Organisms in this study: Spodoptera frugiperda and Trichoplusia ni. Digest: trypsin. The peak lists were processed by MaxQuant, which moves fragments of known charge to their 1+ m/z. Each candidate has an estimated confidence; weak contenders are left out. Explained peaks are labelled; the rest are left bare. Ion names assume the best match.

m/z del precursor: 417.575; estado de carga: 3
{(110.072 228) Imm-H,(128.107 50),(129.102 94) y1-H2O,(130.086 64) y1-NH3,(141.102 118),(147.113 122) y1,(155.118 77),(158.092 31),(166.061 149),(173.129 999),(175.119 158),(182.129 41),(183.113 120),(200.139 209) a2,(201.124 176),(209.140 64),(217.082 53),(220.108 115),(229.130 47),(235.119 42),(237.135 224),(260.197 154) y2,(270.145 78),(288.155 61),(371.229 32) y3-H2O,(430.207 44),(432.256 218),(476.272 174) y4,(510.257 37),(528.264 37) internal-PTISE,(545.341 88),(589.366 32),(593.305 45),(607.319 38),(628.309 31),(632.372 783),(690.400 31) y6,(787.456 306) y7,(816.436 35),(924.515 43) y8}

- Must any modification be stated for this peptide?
  No, there is none to report.

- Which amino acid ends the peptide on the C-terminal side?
  Lysine (K)

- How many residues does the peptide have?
  11 residues long.

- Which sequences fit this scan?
  NIVHPTISEIK
Certainty: 0.99
Other contenders: none close